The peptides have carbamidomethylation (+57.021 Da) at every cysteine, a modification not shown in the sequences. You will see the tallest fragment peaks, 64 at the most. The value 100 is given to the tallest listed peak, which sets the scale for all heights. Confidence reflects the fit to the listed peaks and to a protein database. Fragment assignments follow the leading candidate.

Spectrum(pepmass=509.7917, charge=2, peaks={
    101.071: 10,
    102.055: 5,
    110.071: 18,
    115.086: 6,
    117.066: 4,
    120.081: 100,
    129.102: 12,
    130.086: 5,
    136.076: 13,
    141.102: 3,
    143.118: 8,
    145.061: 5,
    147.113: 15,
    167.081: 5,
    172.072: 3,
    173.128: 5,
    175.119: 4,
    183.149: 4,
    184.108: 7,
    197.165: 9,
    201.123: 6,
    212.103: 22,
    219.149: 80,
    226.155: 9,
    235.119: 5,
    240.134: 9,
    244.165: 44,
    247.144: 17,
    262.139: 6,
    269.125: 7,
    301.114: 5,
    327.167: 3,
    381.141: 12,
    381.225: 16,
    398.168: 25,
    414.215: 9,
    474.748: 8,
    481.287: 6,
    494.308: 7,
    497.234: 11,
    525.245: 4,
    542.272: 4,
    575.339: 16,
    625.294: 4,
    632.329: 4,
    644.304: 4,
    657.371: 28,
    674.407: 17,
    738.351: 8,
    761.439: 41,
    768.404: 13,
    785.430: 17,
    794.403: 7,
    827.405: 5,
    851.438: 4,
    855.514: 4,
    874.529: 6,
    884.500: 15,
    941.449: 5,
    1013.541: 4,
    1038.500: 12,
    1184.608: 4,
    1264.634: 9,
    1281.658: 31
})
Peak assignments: [(147.113, "y1+"), (262.139, "y2+"), (575.339, "y5+"), (674.407, "y6+"), (761.439, "y7+"), (381.225, "y7++"), (874.529, "y8+"), (145.061, "b2+"), (129.102, "y1-H2O+"), (130.086, "y1-NH3+"), (240.134, "b3-H2O+"), (327.167, "b4-H2O+"), (117.066, "a2+")]
Candidate: GSLSVSLIDK (firm)
Modifications: none
Elemental formula: C44H79N11O16
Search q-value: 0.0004
Neutral mass: 1017.569 Da

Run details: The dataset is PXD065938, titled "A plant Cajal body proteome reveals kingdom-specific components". Species: Nicotiana benthamiana. The sample: material: leaf nuclear fractions and isolated Cajal bodies; extract: fluorescence-activated sorted nuclei and particles, crosslink reversed; method: label-free, Orbitrap Exploris 480, top20 HCD; pooled peak list. Enzyme used for proteolysis: trypsin. These are deconvoluted peaks, so an ion of higher charge, the precursor included, can appear at its 1+ m/z.